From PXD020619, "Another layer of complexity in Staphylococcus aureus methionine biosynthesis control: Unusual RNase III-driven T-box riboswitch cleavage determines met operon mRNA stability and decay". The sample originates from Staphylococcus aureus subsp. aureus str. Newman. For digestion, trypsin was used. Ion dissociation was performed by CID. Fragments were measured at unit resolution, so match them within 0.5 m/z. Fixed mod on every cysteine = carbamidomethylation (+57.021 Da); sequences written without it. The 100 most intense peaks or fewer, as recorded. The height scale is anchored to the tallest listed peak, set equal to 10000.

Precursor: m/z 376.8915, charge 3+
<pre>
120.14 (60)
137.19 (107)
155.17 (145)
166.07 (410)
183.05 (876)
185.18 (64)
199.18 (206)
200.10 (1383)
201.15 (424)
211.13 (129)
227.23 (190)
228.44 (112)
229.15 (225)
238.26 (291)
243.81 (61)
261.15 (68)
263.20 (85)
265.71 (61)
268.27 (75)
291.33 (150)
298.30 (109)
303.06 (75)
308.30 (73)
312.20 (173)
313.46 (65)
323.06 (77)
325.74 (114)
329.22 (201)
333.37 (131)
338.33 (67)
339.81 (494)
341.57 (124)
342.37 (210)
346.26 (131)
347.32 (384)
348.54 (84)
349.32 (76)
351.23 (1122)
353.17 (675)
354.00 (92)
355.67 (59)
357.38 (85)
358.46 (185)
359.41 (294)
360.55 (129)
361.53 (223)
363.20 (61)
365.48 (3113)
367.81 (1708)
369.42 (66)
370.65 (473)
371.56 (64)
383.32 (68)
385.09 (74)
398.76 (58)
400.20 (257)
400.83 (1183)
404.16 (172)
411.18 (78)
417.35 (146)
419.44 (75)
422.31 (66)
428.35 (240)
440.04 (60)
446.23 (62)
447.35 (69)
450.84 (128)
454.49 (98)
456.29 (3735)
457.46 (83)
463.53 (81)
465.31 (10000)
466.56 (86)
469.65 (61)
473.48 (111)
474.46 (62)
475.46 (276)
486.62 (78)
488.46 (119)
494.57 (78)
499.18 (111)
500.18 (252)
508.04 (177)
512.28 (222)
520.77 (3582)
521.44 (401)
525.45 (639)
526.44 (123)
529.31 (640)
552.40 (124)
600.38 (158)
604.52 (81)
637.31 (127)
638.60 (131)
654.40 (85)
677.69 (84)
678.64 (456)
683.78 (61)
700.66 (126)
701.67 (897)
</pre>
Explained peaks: y4 (475.46); y4++ (238.26); y6 (701.67); y6++ (351.23); y7++ (400.83); y8++ (465.31); b2 (200.10); b3 (329.22); b4 (428.35); b5 (525.45); b2-NH3 (183.05); b5 isotope (526.44)
Peptide: AQEVPEAIK(+8.01)K(+8.01) [99%]
Modified residues: a heavy SILAC label on K9 and a heavy SILAC label on K10; Precursor mass error: +0.5 ppm; Matched intensity: 41%; Backbone bonds with an ion: 5 of 9; Source protein: Small ribosomal subunit protein uS5 (rpsE, A6QJ75); Protein positions: 53-62; Species: Staphylococcus aureus